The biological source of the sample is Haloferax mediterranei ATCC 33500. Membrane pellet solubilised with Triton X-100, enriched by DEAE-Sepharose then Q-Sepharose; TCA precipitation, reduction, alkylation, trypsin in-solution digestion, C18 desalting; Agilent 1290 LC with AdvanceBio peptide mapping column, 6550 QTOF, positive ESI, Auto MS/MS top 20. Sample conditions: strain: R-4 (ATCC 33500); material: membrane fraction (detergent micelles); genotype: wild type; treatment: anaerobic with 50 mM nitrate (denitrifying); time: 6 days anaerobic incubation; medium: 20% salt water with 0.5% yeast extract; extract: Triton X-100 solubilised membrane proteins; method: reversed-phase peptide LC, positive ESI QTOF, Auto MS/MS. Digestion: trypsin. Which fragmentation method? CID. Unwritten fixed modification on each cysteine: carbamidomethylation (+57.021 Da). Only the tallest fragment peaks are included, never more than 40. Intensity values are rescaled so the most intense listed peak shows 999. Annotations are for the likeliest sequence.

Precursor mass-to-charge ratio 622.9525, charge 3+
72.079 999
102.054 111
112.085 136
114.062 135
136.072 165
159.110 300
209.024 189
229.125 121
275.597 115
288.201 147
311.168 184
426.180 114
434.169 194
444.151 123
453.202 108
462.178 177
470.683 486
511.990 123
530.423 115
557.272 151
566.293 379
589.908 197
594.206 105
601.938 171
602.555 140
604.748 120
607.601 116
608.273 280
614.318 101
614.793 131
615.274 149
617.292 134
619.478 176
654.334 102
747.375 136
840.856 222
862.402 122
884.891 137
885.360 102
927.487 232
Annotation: no ion series assigned
Peptide: no reliable match